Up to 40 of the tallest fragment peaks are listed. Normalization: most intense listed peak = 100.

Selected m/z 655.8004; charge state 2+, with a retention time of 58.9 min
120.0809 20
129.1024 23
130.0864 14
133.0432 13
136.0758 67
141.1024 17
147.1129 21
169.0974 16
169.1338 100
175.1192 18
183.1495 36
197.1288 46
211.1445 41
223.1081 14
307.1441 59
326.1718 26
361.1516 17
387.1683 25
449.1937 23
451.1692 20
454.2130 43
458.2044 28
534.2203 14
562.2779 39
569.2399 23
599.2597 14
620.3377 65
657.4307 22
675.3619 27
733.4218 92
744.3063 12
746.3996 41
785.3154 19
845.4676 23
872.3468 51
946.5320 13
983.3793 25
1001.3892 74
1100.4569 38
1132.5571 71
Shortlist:
1) LPVESSEDFC[Carbamidomethyl]K (99%)
Mods: carbamidomethylation on C10; Calculated monoisotopic mass: 1309.5860 Da; Share of listed intensity explained: 40%; Bond coverage: 9 of 10; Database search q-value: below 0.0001; Source protein: Aminotransferase (aspC, D5RCE4); Species: Fusobacterium nucleatum; Observed mass: 1309.586 Da; Stretches of unproven order: S6-E7
Peak labels: F immonium (120.08); y1-H2O (129.10); y1-NH3 (130.09); C(cam) immonium (133.04); y1 (147.11); a2 (183.15); b2 (211.14); y2 (307.14); internal PVE (326.17); y3 (454.21); y4 (569.24); y10^2+ (599.26); y6 (785.32); y7 (872.35); y8-H2O (983.38); y8 (1001.39); y9 (1100.46)

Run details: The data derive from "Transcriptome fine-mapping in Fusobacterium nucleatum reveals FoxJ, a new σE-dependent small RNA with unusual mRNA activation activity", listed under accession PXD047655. Species: Fusobacterium nucleatum subsp. nucleatum ATCC 23726. The sample: strain: ATCC 23726; material: cells; genome: NZ_CP028109.1. Protease used: trypsin. MS/MS on Orbitrap Fusion, fragmentation by HCD.